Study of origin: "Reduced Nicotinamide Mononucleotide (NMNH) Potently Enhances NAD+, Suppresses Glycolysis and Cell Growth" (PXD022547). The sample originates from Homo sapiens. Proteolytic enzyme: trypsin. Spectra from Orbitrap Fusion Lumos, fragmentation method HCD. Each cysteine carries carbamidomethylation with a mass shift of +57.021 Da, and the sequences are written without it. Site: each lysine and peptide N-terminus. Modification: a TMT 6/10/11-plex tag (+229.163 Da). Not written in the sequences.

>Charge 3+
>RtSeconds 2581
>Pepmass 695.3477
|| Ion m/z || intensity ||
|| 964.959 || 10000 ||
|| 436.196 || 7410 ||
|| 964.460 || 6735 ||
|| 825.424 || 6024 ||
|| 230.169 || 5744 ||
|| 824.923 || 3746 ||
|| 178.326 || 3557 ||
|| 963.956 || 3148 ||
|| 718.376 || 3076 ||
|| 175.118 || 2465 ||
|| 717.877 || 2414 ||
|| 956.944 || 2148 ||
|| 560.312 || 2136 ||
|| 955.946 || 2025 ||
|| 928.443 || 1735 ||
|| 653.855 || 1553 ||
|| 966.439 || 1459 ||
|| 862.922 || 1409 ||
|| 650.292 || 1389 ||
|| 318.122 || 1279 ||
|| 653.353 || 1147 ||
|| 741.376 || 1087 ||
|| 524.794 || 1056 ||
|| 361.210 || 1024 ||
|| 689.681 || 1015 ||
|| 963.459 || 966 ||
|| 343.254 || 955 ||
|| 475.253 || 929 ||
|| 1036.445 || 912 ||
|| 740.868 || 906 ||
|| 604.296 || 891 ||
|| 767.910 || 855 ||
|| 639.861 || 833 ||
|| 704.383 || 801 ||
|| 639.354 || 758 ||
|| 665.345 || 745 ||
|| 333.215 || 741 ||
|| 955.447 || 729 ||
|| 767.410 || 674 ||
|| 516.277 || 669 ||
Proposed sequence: MNESKAWEVDTCR
Certainty: 99%
PTMs: only the fixed ones
Explained intensity: 57%
Backbone bonds with an ion: 10 of 12
Taxon: Homo sapiens
Peak identities: y3 = 436.196, b10^2 M+1 = 825.424, whole tag = 230.169, b10^2 = 824.923, b8^2 M+1 = 718.376, y1 = 175.118, b8^2 = 717.877, b6^2 = 560.312, b7^2 M+1 = 653.855, y5 = 650.292, y2-NH3 = 318.122, b7^2 = 653.353, y10^2 M+1 = 741.376, b5^2 = 524.794, b1 = 361.210, precursor-NH3^3 = 689.681, b2 = 475.253, y8 = 1036.445, y10^2 = 740.868, b3 = 604.296, b9^2 M+1 = 767.910, a1 = 333.215, b12^2 = 955.447, b9^2 = 767.410, b5-NH3^2 = 516.277